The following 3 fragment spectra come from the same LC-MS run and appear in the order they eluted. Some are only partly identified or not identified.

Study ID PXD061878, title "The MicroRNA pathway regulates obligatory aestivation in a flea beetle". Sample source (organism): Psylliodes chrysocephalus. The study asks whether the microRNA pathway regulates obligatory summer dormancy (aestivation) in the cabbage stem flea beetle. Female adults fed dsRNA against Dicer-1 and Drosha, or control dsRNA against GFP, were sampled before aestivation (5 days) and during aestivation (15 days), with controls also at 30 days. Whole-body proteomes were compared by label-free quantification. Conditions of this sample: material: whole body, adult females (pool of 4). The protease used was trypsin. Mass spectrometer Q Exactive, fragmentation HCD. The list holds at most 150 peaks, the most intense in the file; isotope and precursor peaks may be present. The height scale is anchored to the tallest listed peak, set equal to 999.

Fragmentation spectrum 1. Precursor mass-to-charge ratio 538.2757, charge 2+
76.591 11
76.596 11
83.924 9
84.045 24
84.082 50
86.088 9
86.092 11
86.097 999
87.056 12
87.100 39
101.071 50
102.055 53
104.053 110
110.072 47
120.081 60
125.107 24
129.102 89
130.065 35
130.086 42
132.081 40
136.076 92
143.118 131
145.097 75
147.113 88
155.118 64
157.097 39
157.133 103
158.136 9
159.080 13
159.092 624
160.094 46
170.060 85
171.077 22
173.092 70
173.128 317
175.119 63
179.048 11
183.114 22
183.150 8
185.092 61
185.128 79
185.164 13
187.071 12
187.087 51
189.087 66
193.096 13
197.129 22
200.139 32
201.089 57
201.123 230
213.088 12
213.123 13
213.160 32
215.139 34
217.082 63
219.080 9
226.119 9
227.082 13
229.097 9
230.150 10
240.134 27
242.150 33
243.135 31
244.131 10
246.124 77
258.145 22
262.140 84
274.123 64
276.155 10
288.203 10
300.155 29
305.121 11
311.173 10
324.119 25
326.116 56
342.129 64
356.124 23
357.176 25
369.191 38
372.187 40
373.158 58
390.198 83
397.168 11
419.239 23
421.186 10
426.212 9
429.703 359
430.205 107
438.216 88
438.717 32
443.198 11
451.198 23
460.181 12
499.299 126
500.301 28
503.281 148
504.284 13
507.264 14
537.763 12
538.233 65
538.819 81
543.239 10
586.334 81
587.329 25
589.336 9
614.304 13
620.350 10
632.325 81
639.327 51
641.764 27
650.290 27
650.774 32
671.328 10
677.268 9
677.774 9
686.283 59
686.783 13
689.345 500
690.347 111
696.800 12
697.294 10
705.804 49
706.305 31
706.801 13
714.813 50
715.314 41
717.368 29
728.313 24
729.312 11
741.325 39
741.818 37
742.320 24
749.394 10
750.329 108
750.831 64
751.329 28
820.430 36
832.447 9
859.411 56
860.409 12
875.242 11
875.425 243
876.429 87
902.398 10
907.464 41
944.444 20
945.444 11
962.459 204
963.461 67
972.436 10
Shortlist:
* LSWGELQDK: 99%
Precursor error: +2.1 ppm
Fragment assignments: 147.113 y1, 262.140 y2, 390.198 y3, 503.281 y4, 632.325 y5, 689.345 y6, 875.425 y7, 438.216 y7++, 962.459 y8, 201.123 b2, 129.102 y1-H2O, 130.086 y1-NH3, 244.131 y2-H2O, 372.187 y3-H2O, 429.703 y7-NH3++, 944.444 y8-H2O, 183.114 b2-H2O, 369.191 b3-H2O, 426.212 b4-H2O, 173.128 a2, 187.071 GE internal, 215.139 EL-CO internal, 242.150 LQ internal, 243.135 EL internal, 300.155 GEL internal, 357.176 LQD internal, 460.181 SWGE internal, 84.045 imm(E-H2O), 84.082 imm(K-NH3), 86.097 imm(L/I), 101.071 imm(Q), 102.055 imm(E), 159.092 imm(W), 87.100 imm(L/I) isotope, 160.094 imm(W) isotope, 430.205 y7-NH3++ isotope, 438.717 y7++ isotope, 504.284 y4 isotope, 690.347 y6 isotope, 876.429 y7 isotope, 945.444 y8-H2O isotope, 963.461 y8 isotope

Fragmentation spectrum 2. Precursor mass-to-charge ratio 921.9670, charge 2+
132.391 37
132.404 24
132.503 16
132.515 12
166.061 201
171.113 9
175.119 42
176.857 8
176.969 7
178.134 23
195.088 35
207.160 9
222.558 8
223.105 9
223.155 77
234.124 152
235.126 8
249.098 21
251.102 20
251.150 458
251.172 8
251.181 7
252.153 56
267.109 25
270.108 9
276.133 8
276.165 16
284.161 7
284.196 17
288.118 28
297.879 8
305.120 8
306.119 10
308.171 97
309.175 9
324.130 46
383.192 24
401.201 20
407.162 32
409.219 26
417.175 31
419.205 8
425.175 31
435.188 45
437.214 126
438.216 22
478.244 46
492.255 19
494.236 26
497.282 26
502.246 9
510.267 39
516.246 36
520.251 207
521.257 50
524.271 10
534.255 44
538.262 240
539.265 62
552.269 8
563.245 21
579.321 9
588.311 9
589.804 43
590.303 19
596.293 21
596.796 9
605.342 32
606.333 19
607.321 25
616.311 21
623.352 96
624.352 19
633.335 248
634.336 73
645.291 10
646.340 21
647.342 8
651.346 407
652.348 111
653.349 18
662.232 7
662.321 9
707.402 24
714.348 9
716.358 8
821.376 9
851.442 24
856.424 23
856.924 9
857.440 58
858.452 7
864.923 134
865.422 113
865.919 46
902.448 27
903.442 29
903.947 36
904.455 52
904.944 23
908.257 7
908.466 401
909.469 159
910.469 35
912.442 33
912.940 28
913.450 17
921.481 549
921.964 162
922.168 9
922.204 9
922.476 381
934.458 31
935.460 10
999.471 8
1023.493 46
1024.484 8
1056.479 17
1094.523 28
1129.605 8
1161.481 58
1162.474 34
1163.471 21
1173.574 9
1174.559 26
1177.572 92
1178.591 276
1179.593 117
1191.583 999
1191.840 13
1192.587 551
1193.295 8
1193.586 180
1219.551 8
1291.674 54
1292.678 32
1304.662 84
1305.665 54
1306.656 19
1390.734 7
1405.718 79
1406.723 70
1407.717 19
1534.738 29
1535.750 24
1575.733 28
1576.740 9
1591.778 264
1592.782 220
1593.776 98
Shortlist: unknown

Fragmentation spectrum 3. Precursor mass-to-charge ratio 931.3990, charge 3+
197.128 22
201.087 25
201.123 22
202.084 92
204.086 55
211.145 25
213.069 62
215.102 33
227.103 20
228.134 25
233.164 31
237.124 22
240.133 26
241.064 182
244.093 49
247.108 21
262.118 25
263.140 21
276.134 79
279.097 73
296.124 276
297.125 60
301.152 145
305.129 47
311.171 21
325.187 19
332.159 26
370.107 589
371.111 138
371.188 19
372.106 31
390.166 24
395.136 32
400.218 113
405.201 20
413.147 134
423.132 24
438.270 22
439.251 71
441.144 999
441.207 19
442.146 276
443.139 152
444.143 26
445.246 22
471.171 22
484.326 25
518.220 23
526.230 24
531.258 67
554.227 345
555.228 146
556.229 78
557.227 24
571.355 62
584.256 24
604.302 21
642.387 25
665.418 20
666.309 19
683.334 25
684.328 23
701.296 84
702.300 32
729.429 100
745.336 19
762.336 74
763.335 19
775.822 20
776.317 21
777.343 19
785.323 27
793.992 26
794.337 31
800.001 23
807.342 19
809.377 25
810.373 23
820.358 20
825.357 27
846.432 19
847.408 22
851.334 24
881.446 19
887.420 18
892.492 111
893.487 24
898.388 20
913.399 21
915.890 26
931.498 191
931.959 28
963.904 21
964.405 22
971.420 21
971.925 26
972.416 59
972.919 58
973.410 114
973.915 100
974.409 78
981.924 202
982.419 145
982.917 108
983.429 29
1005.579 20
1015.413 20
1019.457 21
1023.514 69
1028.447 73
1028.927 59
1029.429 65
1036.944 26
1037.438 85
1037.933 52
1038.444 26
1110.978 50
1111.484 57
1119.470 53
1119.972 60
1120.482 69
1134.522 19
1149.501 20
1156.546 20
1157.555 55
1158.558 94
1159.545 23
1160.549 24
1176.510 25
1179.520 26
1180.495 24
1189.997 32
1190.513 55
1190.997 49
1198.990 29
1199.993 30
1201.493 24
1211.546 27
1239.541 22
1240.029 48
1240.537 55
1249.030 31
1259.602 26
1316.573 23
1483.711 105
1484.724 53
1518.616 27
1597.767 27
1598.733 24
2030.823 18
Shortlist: no confident match